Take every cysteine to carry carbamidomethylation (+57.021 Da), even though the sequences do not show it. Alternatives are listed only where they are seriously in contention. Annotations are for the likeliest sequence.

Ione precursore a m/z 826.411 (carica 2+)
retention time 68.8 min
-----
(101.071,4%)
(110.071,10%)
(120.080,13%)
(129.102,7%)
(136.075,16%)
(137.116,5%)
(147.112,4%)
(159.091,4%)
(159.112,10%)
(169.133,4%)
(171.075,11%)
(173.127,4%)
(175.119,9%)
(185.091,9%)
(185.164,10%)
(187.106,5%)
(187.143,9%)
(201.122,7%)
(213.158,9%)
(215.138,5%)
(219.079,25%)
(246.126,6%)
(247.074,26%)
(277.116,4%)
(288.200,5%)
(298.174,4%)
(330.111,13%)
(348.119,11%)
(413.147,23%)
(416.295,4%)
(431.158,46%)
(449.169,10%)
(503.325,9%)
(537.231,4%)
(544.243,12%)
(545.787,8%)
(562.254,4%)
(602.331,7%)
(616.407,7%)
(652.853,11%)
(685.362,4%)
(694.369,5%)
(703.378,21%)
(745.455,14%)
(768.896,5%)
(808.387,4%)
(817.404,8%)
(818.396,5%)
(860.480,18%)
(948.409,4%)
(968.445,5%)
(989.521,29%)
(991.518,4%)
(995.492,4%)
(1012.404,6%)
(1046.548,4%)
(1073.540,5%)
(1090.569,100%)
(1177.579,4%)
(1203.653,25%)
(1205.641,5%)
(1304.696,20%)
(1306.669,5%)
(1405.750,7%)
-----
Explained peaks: y1 175.119, y2 288.200, y3 416.295, y4 503.325, y5 616.407, y6 745.455, y7 860.480, y8 989.521, y9 1090.569, y9 2+ 545.787, y10 1203.653, y10 2+ 602.331, y11 1304.696, y11 2+ 652.853, y12 1405.750, y12 2+ 703.378, y13 2+ 768.896, b2 247.074, b3 348.119, b4 449.169, b5 562.254, y9-NH3 1073.540, y12-H2O 2+ 694.369, b3-H2O 330.111, b4-H2O 431.158, b5-H2O 544.243, a2 219.079, precursor-H2O 2+ 817.404, internal-IS-CO 173.127, internal-TI-CO 187.143, internal-IS 201.122, internal-TI 215.138
Candidates:
#1 DMTTITEDEISKLR: 99%
Calculated mass: 1650.8135 Da; Intensity explained: 69%; Protein match: Splicing factor Cactin (CACTIN, Q8WUQ7); Order taken from the database: none

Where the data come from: The sample derives from Homo sapiens. Recorded for this sample: extract: whole proteome; method: triplex SILAC (light/medium/heavy), basic reversed-phase fractionation, Q Exactive; silac mix: light lenalidomide 1 uM, medium lenalidomide 10 uM, heavy DMSO; fraction: 20. enzyme=trypsin. Precursor fragmentation: HCD.